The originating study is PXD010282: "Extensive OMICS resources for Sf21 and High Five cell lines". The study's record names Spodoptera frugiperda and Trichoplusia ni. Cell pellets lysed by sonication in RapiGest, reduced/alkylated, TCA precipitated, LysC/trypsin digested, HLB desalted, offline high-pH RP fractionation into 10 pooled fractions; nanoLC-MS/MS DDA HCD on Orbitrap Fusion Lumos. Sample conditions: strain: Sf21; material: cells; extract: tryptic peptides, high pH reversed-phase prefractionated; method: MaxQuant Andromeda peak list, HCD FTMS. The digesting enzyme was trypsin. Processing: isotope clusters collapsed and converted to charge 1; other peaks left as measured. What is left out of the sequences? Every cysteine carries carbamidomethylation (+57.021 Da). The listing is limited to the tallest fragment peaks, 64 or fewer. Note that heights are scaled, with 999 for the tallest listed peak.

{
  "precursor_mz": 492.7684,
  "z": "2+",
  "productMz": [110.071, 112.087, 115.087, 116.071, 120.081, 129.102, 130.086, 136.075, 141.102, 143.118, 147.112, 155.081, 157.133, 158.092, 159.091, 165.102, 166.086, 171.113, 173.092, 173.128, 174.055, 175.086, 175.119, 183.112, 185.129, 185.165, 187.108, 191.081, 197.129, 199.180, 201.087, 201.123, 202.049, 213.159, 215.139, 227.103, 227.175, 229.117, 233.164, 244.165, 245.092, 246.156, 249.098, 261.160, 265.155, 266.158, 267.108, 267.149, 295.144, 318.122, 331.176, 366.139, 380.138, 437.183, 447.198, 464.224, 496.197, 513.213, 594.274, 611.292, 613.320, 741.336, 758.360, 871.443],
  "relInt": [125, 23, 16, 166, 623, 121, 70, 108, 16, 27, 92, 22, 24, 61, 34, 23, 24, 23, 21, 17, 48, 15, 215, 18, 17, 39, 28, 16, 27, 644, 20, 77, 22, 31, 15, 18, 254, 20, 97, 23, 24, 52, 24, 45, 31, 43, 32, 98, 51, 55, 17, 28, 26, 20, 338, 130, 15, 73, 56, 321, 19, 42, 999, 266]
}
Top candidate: ILFFW[Dioxidation]AR
How sure: 0.90
Modified residues: dioxidation on W5; Elemental formula: C50H69N11O10; Bond coverage: 6 of 6; Neutral mass: 983.522 Da
Peak assignments: y1+ (175.119), y2+ (246.156), y3+ (464.224), y4+ (611.292), y5+ (758.360), y6+ (871.443), b2+ (227.175), y1-NH3+ (158.092), y3-NH3+ (447.198), y5-NH3+ (741.336), a2+ (199.180), internal LF-CO (233.164), internal LF (261.160), internal FF-CO (267.149), internal FF (295.144), internal FW[Dioxidation]A (437.183), internal FFW[Dioxidation] (513.213), Imm-R-NH3 (112.087), Imm-F (120.081), Imm-W (159.091)